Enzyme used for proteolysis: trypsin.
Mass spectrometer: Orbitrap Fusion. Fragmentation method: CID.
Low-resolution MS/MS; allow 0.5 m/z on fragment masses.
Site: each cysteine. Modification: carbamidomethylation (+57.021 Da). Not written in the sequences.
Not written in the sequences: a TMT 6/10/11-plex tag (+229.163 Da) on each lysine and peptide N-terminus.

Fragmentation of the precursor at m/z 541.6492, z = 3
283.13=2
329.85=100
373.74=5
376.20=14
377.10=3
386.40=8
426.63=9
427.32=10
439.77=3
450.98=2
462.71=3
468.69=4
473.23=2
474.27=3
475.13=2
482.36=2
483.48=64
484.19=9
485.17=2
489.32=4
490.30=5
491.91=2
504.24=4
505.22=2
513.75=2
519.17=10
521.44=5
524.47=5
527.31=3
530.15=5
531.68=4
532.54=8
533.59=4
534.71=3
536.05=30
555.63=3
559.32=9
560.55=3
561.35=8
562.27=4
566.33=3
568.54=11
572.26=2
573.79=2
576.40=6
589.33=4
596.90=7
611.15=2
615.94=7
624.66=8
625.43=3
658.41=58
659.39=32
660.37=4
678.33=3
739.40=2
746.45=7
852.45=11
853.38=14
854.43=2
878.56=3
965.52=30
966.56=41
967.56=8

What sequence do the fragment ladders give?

The uncharged mass of the precursor at m/z 541.6492 (3+) is 1621.926 Da.

The y series goes from the C-terminus, and its starting value is water plus a proton (19.018):
y1 376.20: +357.18 = K(+229.16)
y2 504.24: +128.04 = Q
y3 561.35: +57.11 = G
y4 658.41: +97.06 = P
Whole peptide (MH+) minus the last y ion: 964.52 = a gap, left open

For the b series, read from the N-terminus and start from a proton (1.007):
b ion 489.32: +488.31 = a mass that would fit C(+57.02) + V, or M + Q, after taking off the terminal +229.16
b ion 576.40: +87.08 = S
b ion 739.40: +163.00 = Y
b ion 852.45: +113.05 = L/I
b ion 965.52: +113.07 = L/I

The steps fix [488.31]SYLLPGQK, where a mass stands for residues that they leave open. Any L could be I.

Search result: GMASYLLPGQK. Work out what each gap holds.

488.31: (+229.16)-GMA, 488.262 by calculation
Its calculated mass is 1621.927 Da, and the precursor gives 1621.926.

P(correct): 99%
Labelled peaks: 329.85: y4^2 | 376.20: y1 | 377.10: y1 13C | 386.40: y5^2 | 426.63: b6^2 | 483.48: b7^2 | 489.32: b3 | 504.24: y2 | 524.47: y7^2 | 561.35: y3 | 576.40: b4 | 624.66: b10^2 | 658.41: y4 | 659.39: y4 13C | 739.40: b5 | 852.45: b6 | 965.52: b7